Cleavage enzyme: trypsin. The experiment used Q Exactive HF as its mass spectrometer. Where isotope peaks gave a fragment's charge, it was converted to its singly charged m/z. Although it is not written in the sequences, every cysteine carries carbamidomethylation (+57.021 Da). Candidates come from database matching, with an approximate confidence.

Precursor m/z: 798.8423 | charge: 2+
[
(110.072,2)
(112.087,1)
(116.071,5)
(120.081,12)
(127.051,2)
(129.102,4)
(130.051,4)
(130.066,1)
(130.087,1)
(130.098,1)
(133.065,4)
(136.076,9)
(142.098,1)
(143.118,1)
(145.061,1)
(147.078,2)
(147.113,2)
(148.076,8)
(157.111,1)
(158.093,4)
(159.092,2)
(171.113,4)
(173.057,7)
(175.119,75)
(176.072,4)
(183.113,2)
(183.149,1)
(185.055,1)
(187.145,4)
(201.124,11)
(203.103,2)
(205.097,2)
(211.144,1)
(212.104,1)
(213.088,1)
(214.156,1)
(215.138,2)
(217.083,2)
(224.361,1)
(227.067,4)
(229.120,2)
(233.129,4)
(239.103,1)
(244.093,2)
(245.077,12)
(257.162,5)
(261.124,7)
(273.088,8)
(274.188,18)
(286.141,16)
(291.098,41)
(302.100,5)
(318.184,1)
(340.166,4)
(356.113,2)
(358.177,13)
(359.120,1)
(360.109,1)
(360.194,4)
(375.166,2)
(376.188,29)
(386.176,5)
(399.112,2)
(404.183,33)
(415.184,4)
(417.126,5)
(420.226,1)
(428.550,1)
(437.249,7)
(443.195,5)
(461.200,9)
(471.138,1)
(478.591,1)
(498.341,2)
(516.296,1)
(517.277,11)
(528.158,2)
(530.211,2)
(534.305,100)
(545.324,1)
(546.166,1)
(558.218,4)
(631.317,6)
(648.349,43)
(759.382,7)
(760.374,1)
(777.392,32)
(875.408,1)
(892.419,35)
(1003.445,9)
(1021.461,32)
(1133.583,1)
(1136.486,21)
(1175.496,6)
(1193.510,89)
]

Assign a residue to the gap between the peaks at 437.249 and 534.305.
Observed difference: 97.056. Matching residue: proline (P). Residue mass: 97.053.

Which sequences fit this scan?
* (fo)-FDIGDEDENPYVR | strong

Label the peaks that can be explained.
y1 (175.119), y2 (274.188), y3 (437.249), y4 (534.305), y5 (648.349), y6 (777.392), y7 (892.419), y8 (1021.461), y9 (1136.486), y10 (1193.510), b1 (176.072), b2 (291.098), b3 (404.183), b4 (461.200), y1-H2O (157.111), y1-NH3 (158.093), y2-NH3 (257.162), y3-NH3 (420.226), y4-H2O (516.296), y4-NH3 (517.277), y5-NH3 (631.317), y6-H2O (759.382), y8-H2O (1003.445), y10-H2O (1175.496), b2-H2O (273.088), b3-H2O (386.176), b4-H2O (443.195), b5-H2O (558.218), a1 (148.076), a3 (376.188), internal IG-CO (143.118), internal GD-CO (145.061), internal IG (171.113), internal GD (173.057), internal DI-CO (201.124), internal NP (212.104), internal DE-CO (217.083), internal DE-H2O (227.067), internal DI (229.120), internal PY-CO (233.129), internal EN (244.093), internal DE (245.077), internal PY (261.124), internal DIG (286.141), internal GDE (302.100), internal DEN (359.120), internal PYV (360.194), internal NPY (375.166), internal IGDE (415.184), internal GDED (417.126), Imm-R-NH3 (112.087), Imm-F (120.081), Imm-Y (136.076)

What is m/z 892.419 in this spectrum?
m/z 892.419 is assigned as y7, that is, the last 7 residues (DENPYVR), charge 1+.

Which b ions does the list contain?
b1, b2, b3 and b4.

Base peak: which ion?
m/z 534.305 is labelled y4, which refers to the last 4 residues (PYVR), charge 1+.